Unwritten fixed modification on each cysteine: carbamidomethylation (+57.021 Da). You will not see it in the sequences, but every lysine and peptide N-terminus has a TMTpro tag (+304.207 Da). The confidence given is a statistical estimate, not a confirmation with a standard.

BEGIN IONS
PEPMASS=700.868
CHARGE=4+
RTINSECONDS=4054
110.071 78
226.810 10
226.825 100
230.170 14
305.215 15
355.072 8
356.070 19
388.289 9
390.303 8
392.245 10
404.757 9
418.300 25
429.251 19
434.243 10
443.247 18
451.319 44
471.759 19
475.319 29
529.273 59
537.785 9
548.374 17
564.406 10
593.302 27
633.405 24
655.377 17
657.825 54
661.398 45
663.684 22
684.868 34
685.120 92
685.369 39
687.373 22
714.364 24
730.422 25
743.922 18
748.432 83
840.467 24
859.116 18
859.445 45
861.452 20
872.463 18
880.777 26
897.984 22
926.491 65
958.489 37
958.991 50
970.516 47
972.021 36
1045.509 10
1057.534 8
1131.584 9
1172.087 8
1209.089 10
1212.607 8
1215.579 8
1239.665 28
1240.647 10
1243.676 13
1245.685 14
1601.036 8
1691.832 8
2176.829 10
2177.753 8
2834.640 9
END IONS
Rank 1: LGWSHGDQEIFTREEM[Oxidation]IK, 99%
PTMs: oxidation on M16
Molecular formula: C112[13C]14H196N28[15N]4O37S
Monoisotopic mass: 2799.4511 Da
Bonds covered: 14 of 17
Order not fixed by the main ion series: F11-E14
Fragment assignments: imm(H) = 110.071, whole tag = 305.215, a1 = 390.303, b1 = 418.300, b5-H2O++ = 434.243, b5++ = 443.247, y1 = 451.319, b6++ = 471.759, b2 = 475.319, b7++ = 529.273, y2 = 564.406, b8++ = 593.302, a3 = 633.405, y8-CH4SO++ = 655.377, b9++ = 657.825, b3 = 661.398, precursor-CH4SO++++ = 684.868, precursor-CH4SO++++ isotope = 685.120, precursor-CH4SO++++ 2nd isotope = 685.369, y8++ = 687.373, b10++ = 714.364, b4-H2O = 730.422, y9++ = 743.922, b4 = 748.432, y4 = 840.467, y11++ = 872.463, y13-CH4SO++ = 926.491, y13++ = 958.489, y13++ isotope = 958.991, b15++ = 1045.509, b7 = 1057.534

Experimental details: Digestion of the proteins employed trypsin. Data acquired on Orbitrap Fusion Lumos.